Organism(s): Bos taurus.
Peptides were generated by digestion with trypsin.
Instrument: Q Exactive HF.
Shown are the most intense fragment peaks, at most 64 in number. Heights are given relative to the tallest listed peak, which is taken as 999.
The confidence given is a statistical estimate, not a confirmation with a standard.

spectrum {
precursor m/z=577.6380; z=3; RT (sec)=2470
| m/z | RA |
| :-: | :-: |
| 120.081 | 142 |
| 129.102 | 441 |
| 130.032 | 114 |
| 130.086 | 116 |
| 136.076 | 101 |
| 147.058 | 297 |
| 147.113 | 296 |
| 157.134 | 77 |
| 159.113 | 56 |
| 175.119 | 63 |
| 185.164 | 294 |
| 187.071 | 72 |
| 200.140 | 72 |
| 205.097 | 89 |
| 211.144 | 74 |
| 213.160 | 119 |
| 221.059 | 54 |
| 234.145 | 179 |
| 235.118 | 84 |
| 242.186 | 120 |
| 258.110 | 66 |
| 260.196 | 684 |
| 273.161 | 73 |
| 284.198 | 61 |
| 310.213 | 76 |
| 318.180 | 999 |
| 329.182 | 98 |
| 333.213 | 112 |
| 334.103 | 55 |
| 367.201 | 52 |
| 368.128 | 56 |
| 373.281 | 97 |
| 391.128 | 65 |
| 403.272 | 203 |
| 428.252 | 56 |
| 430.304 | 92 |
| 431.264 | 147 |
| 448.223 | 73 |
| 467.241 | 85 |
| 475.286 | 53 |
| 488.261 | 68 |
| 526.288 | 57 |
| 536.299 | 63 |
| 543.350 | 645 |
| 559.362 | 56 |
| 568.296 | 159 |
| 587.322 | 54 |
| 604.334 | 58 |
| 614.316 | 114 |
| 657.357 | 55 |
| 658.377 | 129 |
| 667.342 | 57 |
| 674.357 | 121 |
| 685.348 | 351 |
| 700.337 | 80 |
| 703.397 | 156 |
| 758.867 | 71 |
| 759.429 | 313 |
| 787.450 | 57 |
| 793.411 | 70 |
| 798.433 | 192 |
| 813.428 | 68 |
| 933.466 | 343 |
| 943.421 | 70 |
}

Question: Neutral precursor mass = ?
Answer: 1729.892 Da, where the mass equals 3 times (m/z − 1.00728).

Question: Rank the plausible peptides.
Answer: AKEVGEALC(pam)TDPLVSK, probability 99%

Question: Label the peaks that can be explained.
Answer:
129.102: y1-H2O
130.086: y1-NH3
147.113: y1
200.140: b2
234.145: y2
258.110: int(GEA)
310.213: int(PLV)
329.182: b3
333.213: y3
391.128: int(C(pam)TD)
428.252: b4
467.241: y8(2+)
543.350: y5
614.316: b6
657.357: a7
658.377: y6
667.342: b7-H2O
685.348: b7
759.429: y7
798.433: b8
933.466: y8

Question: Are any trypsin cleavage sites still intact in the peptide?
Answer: Yes, 1: after K2.

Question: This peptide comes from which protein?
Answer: Succinate-semialdehyde dehydrogenase (ALDH5A1, A0AAA9TXM1), residues 255 to 270.

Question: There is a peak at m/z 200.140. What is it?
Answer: The ion at m/z 200.140 is b2, corresponding to the first 2 residues (AK), charge 1+.

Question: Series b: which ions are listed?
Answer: b2, b3, b4, b6, b7 and b8.